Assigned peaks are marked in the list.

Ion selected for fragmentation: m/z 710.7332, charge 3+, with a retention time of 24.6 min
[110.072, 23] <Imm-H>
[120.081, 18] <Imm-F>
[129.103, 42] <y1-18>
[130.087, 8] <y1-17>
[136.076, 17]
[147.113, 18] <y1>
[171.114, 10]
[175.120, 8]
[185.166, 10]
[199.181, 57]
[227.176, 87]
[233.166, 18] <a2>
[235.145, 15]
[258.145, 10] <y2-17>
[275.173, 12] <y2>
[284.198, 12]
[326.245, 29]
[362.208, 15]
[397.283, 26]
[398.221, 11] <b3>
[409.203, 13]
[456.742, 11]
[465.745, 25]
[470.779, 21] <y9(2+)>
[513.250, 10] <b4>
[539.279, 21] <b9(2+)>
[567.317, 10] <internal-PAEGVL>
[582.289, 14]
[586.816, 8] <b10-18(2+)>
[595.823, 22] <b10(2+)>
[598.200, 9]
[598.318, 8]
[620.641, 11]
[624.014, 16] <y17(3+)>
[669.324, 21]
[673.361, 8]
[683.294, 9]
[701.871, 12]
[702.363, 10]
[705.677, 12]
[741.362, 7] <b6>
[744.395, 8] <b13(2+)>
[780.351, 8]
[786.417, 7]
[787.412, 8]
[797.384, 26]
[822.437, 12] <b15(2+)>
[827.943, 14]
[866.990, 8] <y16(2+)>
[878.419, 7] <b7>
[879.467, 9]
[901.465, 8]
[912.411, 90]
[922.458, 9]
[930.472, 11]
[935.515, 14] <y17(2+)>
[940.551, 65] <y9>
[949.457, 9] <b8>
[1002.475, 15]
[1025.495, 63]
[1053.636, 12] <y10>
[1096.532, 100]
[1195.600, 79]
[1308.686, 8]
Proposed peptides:
- FLHDDLHAKLPAEGVLVQK: 99%
Modified residues: none | Calculated mass: 2129.1633 Da | Backbone bonds with an ion: 12 of 18 | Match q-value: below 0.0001 | Organism: Nitratidesulfovibrio vulgaris | Precursor neutral mass: 2129.178 Da | Order not fixed by the main ion series: F1-L2, D5-L6, P11-E13, G14-V15, L16-V17
Further peaks fit a co-eluting peptide: ILVAIDQSGYSQK/2 at m/z 711.39, with b2 227.18, b3 326.25, y3 362.21, b4 397.28, y5 582.29, y6 669.32, y7 797.38, y8 912.41, y9 1025.50, y10 1096.53, y11 1195.60, y12 1308.69

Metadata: Organisms in this study: Nitratidesulfovibrio vulgaris str. Hildenborough and Methanococcus maripaludis S2. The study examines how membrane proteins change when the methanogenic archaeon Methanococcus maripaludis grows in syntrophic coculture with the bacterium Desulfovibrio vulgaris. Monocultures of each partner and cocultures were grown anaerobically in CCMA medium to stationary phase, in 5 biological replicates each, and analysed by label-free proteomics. Sample details: material: whole cells; medium: CCMA medium, anaerobic, 37 °C; time: stationary phase. The enzyme used for digestion was trypsin. Fragment spectra were generated by HCD and measured on Orbitrap Exploris 480.